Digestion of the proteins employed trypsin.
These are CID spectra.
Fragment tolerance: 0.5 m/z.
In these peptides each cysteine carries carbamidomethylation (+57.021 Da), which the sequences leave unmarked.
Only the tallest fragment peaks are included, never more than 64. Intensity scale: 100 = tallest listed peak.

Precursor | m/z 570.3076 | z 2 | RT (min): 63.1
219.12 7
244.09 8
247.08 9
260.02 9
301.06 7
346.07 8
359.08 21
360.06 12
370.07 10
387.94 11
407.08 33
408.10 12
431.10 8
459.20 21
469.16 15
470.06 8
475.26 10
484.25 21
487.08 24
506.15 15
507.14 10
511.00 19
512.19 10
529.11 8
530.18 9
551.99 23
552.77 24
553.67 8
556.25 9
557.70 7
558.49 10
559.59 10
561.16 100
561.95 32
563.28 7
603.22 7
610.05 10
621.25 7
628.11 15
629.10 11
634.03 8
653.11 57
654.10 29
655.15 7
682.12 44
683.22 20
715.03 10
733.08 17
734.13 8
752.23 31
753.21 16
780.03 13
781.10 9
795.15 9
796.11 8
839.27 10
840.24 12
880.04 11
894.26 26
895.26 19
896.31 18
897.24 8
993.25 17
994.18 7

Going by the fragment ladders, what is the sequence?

With m/z 570.3076 and charge 2+, the precursor has a neutral mass of 1138.601 Da.

From the C-terminus, the y series, with water plus one proton (19.018) as its origin:
y2 260.02: +241.00 = a gap, perhaps K/Q + L/I
y3 407.08: +147.06 = F
y4 506.15: +99.07 = V
y5 653.11: +146.96 = F
y6 752.23: +99.12 = V
y7 839.27: +87.04 = S
y8 896.31: +57.04 = G
What is left from the last y ion to MH+: 243.30 = a gap, perhaps D + K/Q, or E + N, or G + W, or R + S

b series, reading in from the N-terminus, initial value a proton (1.007):
b 301.06: +300.05 = a gap, perhaps H + Y, or N + W
b 387.94: +86.88 = S
b 487.08: +99.14 = V
b 634.03: +146.95 = F
b 733.08: +99.05 = V
b 993.25: +260.17 = a gap, perhaps E + M, or F + L/I, or L/I + M(+15.99), or P + Y
Subtract the last b ion from the whole peptide (MH+, less water): 128.35 = K/Q

The complement of y 260.02 lies 112.65 from b 993.25: L/I

The steps fix [243.30]GSVFVFL(K/Q), where a mass stands for residues that they leave open. Any L could be I.

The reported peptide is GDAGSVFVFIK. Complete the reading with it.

- GDA: calculated 243.086, observed 243.30
Its calculated mass is 1138.602 Da, and the precursor gives 1138.601.

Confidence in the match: 0.99
Explained peaks:
mz,ion
260.02,y2
301.06,b4
387.94,b5
407.08,y3
408.10,y3 isotope
484.25,y9²⁺
487.08,b6
506.15,y4
561.16,p-H2O²⁺
634.03,b7
653.11,y5
654.10,y5 isotope
733.08,b8
734.13,b8 isotope
752.23,y6
753.21,y6 isotope
839.27,y7
896.31,y8
897.24,y8 isotope
993.25,b10
994.18,b10 isotope